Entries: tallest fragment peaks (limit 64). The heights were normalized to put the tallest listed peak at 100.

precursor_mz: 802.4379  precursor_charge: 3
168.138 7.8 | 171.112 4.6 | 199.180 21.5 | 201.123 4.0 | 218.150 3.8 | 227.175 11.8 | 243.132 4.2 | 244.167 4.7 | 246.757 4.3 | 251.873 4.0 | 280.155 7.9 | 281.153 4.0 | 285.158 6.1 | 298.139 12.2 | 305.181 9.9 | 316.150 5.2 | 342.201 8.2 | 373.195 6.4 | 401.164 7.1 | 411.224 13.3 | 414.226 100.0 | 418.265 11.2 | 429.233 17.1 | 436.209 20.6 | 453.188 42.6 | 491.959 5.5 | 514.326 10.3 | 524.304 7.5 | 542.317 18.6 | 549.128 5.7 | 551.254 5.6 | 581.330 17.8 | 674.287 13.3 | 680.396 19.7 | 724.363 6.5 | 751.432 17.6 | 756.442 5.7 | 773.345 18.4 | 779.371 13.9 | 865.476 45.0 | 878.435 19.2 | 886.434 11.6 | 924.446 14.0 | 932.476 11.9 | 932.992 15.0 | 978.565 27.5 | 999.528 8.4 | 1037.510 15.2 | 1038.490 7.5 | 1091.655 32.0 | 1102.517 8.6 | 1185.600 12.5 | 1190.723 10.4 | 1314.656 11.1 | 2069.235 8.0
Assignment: LLDSLPSDTC(cam)LVLLNAVYLSAK (0.99)
Modified residues: carbamidomethylation on C10
Elemental formula: C108H181N25O34S
Monoisotopic mass: 2404.2923 Da
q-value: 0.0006
Residues whose order the peaks leave open: P6-C10, A21-K22
Fragment ions:
168.138 7.8 [?] | 171.112 4.6 [internal AV] | 199.180 21.5 [a2] | 201.123 4.0 [y2-NH3] | 218.150 3.8 [y2] | 227.175 11.8 [b2] | 243.132 4.2 [?] | 244.167 4.7 [?] | 246.757 4.3 [?] | 251.873 4.0 [?] | 280.155 7.9 [?] | 281.153 4.0 [?] | 285.158 6.1 [internal NAV] | 298.139 12.2 [internal LDS-H2O] | 305.181 9.9 [y3] | 316.150 5.2 [internal LDS] | 342.201 8.2 [b3] | 373.195 6.4 [?] | 401.164 7.1 [internal PSDT] | 411.224 13.3 [b4-H2O] | 414.226 100.0 [?] | 418.265 11.2 [y4] | 429.233 17.1 [b4] | 436.209 20.6 [?] | 453.188 42.6 [?] | 491.959 5.5 [?] | 514.326 10.3 [a5] | 524.304 7.5 [b5-H2O] | 542.317 18.6 [b5] | 549.128 5.7 [?] | 551.254 5.6 [?] | 581.330 17.8 [y5] | 674.287 13.3 [?] | 680.396 19.7 [y6] | 724.363 6.5 [?] | 751.432 17.6 [y7] | 756.442 5.7 [?] | 773.345 18.4 [?] | 779.371 13.9 [?] | 865.476 45.0 [y8] | 878.435 19.2 [?] | 886.434 11.6 [?] | 924.446 14.0 [?] | 932.476 11.9 [?] | 932.992 15.0 [?] | 978.565 27.5 [y9] | 999.528 8.4 [?] | 1037.510 15.2 [?] | 1038.490 7.5 [?] | 1091.655 32.0 [y10] | 1102.517 8.6 [b10] | 1185.600 12.5 [?] | 1190.723 10.4 [y11] | 1314.656 11.1 [b12] | 2069.235 8.0 [?]

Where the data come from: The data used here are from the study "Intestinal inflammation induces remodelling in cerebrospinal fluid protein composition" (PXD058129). The origin of the sample is Mus musculus. Mice with colitis induced by dextran sodium sulfate were compared with control mice to test how peripheral intestinal inflammation changes cerebrospinal fluid protein composition. Label-free proteomics was run on single-animal CSF samples. Sample details: material: cerebrospinal fluid; extract: ENRICH-iST bead enrichment. The sample was digested using trypsin. Tandem mass spectra were obtained on Q Exactive.